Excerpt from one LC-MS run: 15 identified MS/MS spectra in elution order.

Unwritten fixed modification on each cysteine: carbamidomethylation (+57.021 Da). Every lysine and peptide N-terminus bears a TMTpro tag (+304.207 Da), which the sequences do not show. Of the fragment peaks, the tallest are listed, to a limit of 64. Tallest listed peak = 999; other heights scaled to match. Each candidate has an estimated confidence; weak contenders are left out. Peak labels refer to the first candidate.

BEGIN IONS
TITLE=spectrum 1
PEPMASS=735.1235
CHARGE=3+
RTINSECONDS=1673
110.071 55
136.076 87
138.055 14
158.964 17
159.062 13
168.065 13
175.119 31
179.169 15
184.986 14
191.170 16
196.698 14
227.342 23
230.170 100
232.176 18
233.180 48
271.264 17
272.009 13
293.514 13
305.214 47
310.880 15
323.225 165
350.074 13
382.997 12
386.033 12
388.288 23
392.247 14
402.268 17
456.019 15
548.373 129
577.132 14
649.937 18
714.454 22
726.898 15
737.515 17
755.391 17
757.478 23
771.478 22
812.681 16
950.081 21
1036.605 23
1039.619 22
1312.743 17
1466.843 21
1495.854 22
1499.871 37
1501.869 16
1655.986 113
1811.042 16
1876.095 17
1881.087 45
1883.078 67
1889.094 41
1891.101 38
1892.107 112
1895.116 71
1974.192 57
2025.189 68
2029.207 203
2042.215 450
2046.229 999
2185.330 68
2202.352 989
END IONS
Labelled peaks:
548.373  y2 +PK
1466.843  y7
737.515  b1 +K
649.937  b3 2+ +KE
714.454  b4 2+ +E
771.478  b5 2+ +N
1655.986  b6 +N
305.214  intact tag
Candidates, best first:
  KKEENNPK (prob. 0.90)

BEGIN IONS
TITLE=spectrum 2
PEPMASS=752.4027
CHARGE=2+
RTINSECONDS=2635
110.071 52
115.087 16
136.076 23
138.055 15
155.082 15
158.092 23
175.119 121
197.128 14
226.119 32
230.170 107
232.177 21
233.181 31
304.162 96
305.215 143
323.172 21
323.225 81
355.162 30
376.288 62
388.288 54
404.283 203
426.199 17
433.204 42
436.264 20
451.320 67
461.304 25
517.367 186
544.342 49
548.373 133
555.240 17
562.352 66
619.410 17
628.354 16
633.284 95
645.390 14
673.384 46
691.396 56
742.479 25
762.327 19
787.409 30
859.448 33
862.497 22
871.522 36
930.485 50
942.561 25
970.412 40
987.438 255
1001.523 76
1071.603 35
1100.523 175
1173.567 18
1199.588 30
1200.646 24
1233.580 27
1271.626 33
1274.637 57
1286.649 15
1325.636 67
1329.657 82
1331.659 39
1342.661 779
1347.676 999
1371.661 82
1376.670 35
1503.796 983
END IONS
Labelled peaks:
175.119  y1 +R
304.162  y2 +E
433.204  y3 +E
633.284  y5 +AE
762.327  y6 +E
987.438  y8 +PQ
1100.523  y9 +L
404.283  b1 +V
517.367  b2 +L
742.479  b4 +PQ
871.522  b5 +E
942.561  b6 +A
1071.603  b7 +E
1200.646  b8 +E
158.092  y1-NH3
970.412  y8-NH3
376.288  a1
1503.796  precursor
355.162  internal PQE
426.199  internal PQEA
555.240  internal PQEAE
305.215  intact tag
Candidates, best first:
  VLPQEAEEER (prob. 0.99)

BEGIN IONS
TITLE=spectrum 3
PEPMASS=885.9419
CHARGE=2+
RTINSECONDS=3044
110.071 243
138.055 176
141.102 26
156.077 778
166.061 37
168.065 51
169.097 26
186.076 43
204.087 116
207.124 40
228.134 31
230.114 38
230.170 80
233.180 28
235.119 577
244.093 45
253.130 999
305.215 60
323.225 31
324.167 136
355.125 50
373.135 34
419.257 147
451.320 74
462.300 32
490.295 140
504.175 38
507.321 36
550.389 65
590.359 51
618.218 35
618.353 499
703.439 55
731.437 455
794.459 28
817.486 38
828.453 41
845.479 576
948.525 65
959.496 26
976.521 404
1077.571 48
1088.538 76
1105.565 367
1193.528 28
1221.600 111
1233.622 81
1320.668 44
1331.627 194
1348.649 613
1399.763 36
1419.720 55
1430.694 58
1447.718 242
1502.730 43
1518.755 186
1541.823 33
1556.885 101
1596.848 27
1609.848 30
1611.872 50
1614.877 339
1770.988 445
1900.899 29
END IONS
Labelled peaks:
156.077  y1 +H
253.130  y2 +P
324.167  y3 +A
419.257  b1 +N
490.295  b2 +A
618.353  b3 +Q
731.437  b4 +L
845.479  b5 +N
976.521  b6 +M
1105.565  b7 +E
1233.622  b8 +Q
1348.649  b9 +D
1447.718  b10 +V
1518.755  b11 +A
235.119  y2-H2O
828.453  b5-NH3
959.496  b6-NH3
1088.538  b7-NH3
1331.627  b9-NH3
1430.694  b10-NH3
462.300  a2
590.359  a3
703.439  a4
817.486  a5
948.525  a6
1077.571  a7
1419.720  a10
141.102  internal AP-CO
169.097  internal AP
228.134  internal LN
244.093  internal QD
355.125  internal EQD-H2O
373.135  internal EQD
504.175  internal MEQD
110.071  Imm-H
305.215  intact tag
Candidates, best first:
  NAQLNMEQDVAPH (prob. 0.99)

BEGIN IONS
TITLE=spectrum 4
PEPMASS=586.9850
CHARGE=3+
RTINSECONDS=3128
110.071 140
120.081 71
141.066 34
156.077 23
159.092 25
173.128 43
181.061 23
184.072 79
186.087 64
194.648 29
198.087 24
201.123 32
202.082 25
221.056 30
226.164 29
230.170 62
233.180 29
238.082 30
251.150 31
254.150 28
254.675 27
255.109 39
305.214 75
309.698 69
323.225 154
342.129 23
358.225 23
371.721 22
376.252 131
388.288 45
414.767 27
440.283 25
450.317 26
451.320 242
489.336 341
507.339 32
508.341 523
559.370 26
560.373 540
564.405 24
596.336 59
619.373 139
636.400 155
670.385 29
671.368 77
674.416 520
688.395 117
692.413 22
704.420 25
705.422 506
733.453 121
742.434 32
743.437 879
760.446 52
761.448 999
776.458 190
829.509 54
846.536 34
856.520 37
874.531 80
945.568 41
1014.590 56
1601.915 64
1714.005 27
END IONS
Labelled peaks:
451.320  y1 +K
226.164  y1 2+
564.405  y2 +L
596.336  b3 +YGA
440.283  a1
305.214  intact tag
Candidates, best first:
  YGAPEDEELK (prob. 0.85)

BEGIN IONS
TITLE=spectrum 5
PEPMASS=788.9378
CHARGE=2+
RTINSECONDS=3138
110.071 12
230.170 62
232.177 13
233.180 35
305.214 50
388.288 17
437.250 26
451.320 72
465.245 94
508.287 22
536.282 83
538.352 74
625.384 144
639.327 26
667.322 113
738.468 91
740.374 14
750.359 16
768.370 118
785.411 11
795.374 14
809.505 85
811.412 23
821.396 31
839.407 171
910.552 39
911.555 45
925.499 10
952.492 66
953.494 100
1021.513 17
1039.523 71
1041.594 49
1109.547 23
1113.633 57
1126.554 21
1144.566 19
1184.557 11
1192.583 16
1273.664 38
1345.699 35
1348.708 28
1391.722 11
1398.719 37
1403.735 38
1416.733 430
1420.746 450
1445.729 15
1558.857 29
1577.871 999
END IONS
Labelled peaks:
451.320  y1 +K
538.352  y2 +S
625.384  y3 +S
738.468  y4 +L
809.505  y5 +A
910.552  y6 +T
1041.594  y7 +M
465.245  b1 +C
536.282  b2 +A
667.322  b3 +M
768.370  b4 +T
839.407  b5 +A
952.492  b6 +L
1039.523  b7 +S
1126.554  b8 +S
750.359  b4-H2O
821.396  b5-H2O
1021.513  b7-H2O
437.250  a1
508.287  a2
639.327  a3
740.374  a4
811.412  a5
305.214  intact tag
911.555  y6 isotope
Candidates, best first:
  CAMTALSSK (prob. 0.99)

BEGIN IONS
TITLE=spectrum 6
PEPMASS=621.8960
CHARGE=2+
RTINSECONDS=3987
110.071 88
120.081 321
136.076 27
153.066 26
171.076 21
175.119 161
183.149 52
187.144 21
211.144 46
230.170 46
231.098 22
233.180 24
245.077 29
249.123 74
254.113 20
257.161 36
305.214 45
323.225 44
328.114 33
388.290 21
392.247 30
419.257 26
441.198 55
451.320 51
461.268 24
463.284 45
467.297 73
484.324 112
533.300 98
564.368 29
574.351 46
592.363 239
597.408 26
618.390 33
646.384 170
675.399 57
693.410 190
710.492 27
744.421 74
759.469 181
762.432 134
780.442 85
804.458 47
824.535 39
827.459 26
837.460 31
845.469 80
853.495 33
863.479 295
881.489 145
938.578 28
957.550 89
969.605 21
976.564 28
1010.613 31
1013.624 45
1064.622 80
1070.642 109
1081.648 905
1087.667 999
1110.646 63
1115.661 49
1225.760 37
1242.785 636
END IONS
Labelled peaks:
175.119  y1 +R
484.324  y4 +PIV
597.408  y5 +I
710.492  y6 +L
824.535  y7 +N
419.257  b1 +N
533.300  b2 +N
646.384  b3 +L
759.469  b4 +I
969.605  b6 +PI
257.161  y2-NH3
467.297  y4-NH3
618.390  a3
1242.785  precursor
305.214  intact tag
Candidates, best first:
  NNLIPIVR (prob. 0.90)

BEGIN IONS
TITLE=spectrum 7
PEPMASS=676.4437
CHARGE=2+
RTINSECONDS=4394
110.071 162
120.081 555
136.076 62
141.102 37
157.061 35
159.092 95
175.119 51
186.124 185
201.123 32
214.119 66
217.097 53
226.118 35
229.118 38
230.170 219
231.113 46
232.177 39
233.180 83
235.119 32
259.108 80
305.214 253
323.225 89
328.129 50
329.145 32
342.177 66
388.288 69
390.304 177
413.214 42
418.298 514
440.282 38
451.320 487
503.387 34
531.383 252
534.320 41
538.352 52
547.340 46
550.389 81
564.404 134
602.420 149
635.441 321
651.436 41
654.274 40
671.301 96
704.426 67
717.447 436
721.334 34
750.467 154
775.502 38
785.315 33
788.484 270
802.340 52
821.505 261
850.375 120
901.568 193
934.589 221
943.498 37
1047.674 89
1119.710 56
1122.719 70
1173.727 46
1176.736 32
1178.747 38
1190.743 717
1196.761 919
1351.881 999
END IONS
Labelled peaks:
451.320  y1 +K
564.404  y2 +L
635.441  y3 +A
750.467  y4 +D
821.505  y5 +A
934.589  y6 +I
418.298  b1 +L
531.383  b2 +I
602.420  b3 +A
717.447  b4 +D
788.484  b5 +A
901.568  b6 +L
390.304  a1
503.387  a2
1351.881  precursor
305.214  intact tag
Candidates, best first:
  LIADALK (prob. 0.99)

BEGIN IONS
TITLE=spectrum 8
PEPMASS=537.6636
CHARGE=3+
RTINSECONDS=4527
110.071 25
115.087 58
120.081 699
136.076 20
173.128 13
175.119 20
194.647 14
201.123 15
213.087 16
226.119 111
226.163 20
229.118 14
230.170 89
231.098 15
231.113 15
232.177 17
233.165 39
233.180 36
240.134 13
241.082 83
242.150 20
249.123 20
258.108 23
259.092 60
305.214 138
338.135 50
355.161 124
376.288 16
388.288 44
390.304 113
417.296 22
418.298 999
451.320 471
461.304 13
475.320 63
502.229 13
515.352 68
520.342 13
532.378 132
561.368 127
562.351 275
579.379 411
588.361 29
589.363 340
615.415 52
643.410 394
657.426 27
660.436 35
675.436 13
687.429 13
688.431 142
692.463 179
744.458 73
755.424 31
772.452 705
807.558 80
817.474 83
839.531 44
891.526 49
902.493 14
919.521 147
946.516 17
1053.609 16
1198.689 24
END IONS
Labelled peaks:
451.320  y1 +K
226.163  y1 2+
579.379  y2 +Q
692.463  y3 +L
839.531  y4 +F
418.298  b1 +L
515.352  b2 +P
643.410  b3 +Q
772.452  b4 +E
919.521  b5 +F
561.368  y2-H2O
562.351  y2-NH3
675.436  y3-NH3
755.424  b4-NH3
902.493  b5-NH3
390.304  a1
615.415  a3
744.458  a4
891.526  a5
226.119  internal PQ
242.150  internal LQ
258.108  internal QE
355.161  internal PQE
502.229  internal PQEF
120.081  Imm-F
305.214  intact tag
Candidates, best first:
  LPQEFLQK (prob. 0.99)

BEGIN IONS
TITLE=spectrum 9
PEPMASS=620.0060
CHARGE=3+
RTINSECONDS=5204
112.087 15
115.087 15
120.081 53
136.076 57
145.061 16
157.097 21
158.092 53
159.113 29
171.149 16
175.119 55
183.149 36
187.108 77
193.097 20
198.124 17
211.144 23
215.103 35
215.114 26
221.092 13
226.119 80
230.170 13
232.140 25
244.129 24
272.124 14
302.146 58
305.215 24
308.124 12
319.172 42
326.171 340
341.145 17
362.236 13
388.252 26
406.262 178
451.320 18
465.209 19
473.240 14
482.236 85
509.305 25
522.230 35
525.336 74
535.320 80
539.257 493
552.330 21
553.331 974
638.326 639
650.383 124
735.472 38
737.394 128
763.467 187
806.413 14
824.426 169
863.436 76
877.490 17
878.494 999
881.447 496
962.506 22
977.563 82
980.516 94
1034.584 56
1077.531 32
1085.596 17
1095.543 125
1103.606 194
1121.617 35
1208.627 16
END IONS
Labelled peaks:
175.119  y1 +R
232.140  y2 +G
319.172  y3 +S
482.236  y4 +Y
539.257  y5 +G
638.326  y6 +V
737.394  y7 +V
824.426  y8 +S
881.447  y9 +G
980.516  y10 +V
1095.543  y11 +D
1208.627  y12 +L
406.262  b1 +T
553.331  b2 +F
650.383  b3 +P
763.467  b4 +L
878.494  b5 +D
977.563  b6 +V
1034.584  b7 +G
1121.617  b8 +S
158.092  y1-NH3
215.114  y2-NH3
302.146  y3-NH3
465.209  y4-NH3
522.230  y5-NH3
806.413  y8-H2O
863.436  y9-H2O
962.506  y10-H2O
1077.531  y11-H2O
535.320  b2-H2O
1103.606  b8-H2O
525.336  a2
735.472  a4
145.061  internal GS
157.097  internal VG
159.113  internal SV-CO
183.149  internal PL-CO
187.108  internal SV
193.097  internal GY-CO
211.144  internal PL
215.103  internal DV
221.092  internal GY
226.119  internal VGS-H2O
244.129  internal VGS
272.124  internal DVG
308.124  internal GYS
326.171  internal PLD
473.240  internal FPLD
112.087  Imm-R-NH3
120.081  Imm-F
136.076  Imm-Y
305.215  intact tag
Candidates, best first:
  TFPLDVGSVVGYSGR (prob. 0.99)

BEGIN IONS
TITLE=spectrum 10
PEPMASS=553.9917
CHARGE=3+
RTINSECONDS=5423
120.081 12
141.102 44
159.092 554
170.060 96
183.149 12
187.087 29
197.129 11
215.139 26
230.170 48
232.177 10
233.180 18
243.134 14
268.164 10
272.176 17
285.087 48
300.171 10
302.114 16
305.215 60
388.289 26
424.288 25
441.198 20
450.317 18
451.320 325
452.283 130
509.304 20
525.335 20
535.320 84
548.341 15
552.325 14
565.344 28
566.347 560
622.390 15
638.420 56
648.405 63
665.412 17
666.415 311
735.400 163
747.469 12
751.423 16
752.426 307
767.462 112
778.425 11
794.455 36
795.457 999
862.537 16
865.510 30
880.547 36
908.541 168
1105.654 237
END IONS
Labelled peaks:
451.320  y1 +K
566.347  y2 +D
752.426  y3 +W
865.510  y4 +I
452.283  b1 +F
666.415  b3 +TL
795.457  b4 +E
908.541  b5 +I
548.341  y2-H2O
735.400  y3-NH3
535.320  b2-H2O
648.405  b3-H2O
424.288  a1
525.335  a2
638.420  a3
767.462  a4
880.547  a5
197.129  internal TL-H2O
215.139  internal TL
243.134  internal LE
272.176  internal IW-CO
300.171  internal IW
302.114  internal WD
120.081  Imm-F
159.092  Imm-W
305.215  intact tag
Candidates, best first:
  FTLEIWDK (prob. 0.99)

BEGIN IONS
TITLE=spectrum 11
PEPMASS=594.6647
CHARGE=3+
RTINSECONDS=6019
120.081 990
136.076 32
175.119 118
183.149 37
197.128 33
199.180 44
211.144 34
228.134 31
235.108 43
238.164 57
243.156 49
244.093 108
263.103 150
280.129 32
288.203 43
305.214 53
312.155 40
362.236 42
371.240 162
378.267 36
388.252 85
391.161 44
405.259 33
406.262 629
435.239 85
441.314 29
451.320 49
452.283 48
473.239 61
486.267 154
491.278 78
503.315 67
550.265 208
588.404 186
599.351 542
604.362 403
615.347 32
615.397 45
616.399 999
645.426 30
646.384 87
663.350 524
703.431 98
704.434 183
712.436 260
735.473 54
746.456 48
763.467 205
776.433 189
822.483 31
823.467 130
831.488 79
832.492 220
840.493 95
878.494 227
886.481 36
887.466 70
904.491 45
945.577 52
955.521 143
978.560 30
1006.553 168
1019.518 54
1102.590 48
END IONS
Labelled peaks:
175.119  y1 +R
288.203  y2 +L
435.239  y3 +M[+15.9949]
550.265  y4 +D
663.350  y5 +I
776.433  y6 +I
904.491  y7 +Q
1019.518  y8 +D
406.262  b1 +T
503.315  b2 +P
616.399  b3 +L
763.467  b4 +F
878.494  b5 +D
1006.553  b6 +Q
371.240  y3-CH4SO
486.267  y4-CH4SO
599.351  y5-CH4SO
712.436  y6-CH4SO
840.493  y7-CH4SO
886.481  y7-H2O
887.466  y7-NH3
955.521  y8-CH4SO
1102.590  y9-CH4SO
378.267  a1
588.404  a3
735.473  a4
978.560  a6
183.149  internal PL-CO
211.144  internal PL
235.108  internal FD-CO
244.093  internal DQ
263.103  internal FD
391.161  internal FDQ
473.239  internal PLFD
120.081  Imm-F
305.214  intact tag
Candidates, best first:
  TPLFDQIIDM[+15.9949]LR (prob. 0.99)

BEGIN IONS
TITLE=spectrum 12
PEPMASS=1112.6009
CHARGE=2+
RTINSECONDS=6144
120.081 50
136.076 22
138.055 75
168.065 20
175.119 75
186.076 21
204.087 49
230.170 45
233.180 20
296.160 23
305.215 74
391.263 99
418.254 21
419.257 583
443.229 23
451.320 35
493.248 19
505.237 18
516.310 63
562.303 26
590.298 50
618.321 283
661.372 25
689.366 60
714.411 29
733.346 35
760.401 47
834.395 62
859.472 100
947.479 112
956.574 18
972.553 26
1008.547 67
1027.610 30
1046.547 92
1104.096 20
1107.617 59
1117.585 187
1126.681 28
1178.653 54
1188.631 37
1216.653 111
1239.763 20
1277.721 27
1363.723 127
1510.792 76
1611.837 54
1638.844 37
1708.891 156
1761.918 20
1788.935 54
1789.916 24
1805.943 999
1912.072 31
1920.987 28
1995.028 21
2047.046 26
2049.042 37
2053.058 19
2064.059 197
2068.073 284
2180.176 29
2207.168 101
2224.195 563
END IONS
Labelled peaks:
175.119  y1 +R
505.237  y4 +NSE
618.321  y5 +I
733.346  y6 +D
834.395  y7 +T
947.479  y8 +L
1046.547  y9 +V
1117.585  y10 +A
1216.653  y11 +V
1363.723  y12 +F
1510.792  y13 +F
1611.837  y14 +T
1708.891  y15 +P
1805.943  y16 +P
419.257  b1 +N
516.310  b2 +P
714.411  b4 +PT
1008.547  b6 +FF
1107.617  b7 +V
1178.653  b8 +A
1277.721  b9 +V
391.263  a1
1104.096  precursor-NH3 2+
2224.195  precursor
296.160  internal PPT
443.229  internal PPTF
493.248  internal PTFF
590.298  internal PPTFF
689.366  internal PPTFFV
120.081  Imm-F
305.215  intact tag
Candidates, best first:
  NPPTFFVAVLTDINSER (prob. 0.99)

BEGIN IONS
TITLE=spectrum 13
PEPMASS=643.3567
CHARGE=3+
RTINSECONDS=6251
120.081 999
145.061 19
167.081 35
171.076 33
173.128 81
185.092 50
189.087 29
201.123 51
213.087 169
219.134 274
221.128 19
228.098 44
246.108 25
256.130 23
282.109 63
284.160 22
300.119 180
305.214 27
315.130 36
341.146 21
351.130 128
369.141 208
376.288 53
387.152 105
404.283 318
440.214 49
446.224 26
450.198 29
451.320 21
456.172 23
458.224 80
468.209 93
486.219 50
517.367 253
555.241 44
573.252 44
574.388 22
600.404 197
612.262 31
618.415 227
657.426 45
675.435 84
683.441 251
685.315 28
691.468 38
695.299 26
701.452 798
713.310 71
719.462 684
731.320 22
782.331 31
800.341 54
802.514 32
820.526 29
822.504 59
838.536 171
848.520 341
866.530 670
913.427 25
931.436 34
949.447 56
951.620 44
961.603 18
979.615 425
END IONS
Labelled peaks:
219.134  y2 +SL
949.447  y10
404.283  b1 +V
517.367  b2 +L
618.415  b3 +T
719.462  b4 +T
866.530  b5 +F
979.615  b6 +L
201.123  y2-H2O
446.224  y5-H2O
931.436  y10-H2O
600.404  b3-H2O
701.452  b4-H2O
848.520  b5-H2O
961.603  b6-H2O
376.288  a1
691.468  a4
838.536  a5
951.620  a6
145.061  internal SG
171.076  internal TS-H2O
185.092  internal PD-CO
189.087  internal TS
213.087  internal PD
228.098  internal SGT-H2O
246.108  internal SGT
282.109  internal PDS-H2O
300.119  internal PDS
387.152  internal PDSS
486.219  internal PDSSV
573.252  internal PDSSVS
120.081  Imm-F
305.214  intact tag
Candidates, best first:
  VLTTFLPDSSVSGTSL (prob. 0.90)

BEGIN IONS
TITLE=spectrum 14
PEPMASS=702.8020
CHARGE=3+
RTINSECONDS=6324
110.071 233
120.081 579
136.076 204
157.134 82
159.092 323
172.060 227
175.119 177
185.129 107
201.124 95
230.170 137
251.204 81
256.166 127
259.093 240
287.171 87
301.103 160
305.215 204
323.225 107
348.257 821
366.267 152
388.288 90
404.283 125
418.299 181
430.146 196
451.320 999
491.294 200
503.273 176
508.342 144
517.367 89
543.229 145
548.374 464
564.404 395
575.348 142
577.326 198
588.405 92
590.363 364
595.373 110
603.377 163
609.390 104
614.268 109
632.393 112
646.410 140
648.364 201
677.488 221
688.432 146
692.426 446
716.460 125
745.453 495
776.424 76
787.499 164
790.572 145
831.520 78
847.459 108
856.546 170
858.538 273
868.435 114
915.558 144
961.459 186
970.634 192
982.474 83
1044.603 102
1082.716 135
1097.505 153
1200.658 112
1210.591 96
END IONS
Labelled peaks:
451.320  y1 +K
548.374  y2 +P
404.283  b1 +V
517.367  b2 +L
646.410  b3 +E
856.546  b5 +PL
1082.716  b7 +LL
110.071  Imm-H
305.215  intact tag
Candidates, best first:
  VLEPLLLLLLHPK (prob. 0.99)

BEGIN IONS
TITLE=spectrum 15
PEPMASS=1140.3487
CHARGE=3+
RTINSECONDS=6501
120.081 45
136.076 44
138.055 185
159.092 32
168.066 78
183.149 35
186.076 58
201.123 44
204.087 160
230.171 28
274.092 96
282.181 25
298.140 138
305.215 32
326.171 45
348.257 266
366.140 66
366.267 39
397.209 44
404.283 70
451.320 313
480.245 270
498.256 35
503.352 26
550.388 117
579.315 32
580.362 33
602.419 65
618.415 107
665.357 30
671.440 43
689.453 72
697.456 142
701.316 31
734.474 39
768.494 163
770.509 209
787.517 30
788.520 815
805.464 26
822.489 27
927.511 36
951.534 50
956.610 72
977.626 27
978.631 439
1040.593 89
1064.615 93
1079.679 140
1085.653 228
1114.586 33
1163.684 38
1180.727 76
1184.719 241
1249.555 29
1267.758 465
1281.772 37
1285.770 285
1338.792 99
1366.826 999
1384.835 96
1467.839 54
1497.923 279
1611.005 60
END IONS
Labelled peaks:
451.320  y1 +K
550.388  y2 +V
697.456  y3 +F
768.494  y4 +A
978.631  y6 +PI
1079.679  y7 +T
1180.727  y8 +T
1281.772  y9 +T
1338.792  y10 +G
1467.839  y11 +E
404.283  b1 +V
503.352  b2 +V
602.419  b3 +V
689.453  b4 +S
788.520  b5 +V
956.610  b7 +PA
1085.653  b8 +E
1184.719  b9 +V
1285.770  b10 +T
1384.835  b11 +V
1497.923  b12 +I
1611.005  b13 +L
671.440  b4-H2O
770.509  b5-H2O
1366.826  b11-H2O
201.123  internal VT
282.181  internal PIA
298.140  internal PAE
397.209  internal VPAE
498.256  internal PAEVT
120.081  Imm-F
305.215  intact tag
Candidates, best first:
  VVVSVPAEVTVILLDIEGTTTPIAFVK (prob. 0.99)

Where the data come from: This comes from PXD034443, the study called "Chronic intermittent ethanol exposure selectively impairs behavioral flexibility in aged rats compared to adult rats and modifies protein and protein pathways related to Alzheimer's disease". The sample originates from Rattus norvegicus. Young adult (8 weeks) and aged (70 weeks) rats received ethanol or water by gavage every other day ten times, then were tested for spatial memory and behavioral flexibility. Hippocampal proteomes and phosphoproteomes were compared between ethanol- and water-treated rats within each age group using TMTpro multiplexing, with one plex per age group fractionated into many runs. Recorded for this sample: material: hippocampus; time: young adult (8 weeks old at start); tmt mix: ethanol gavage and water gavage rats; fraction: 13. The proteins were cleaved with trypsin. Source instrument: Q Exactive HF.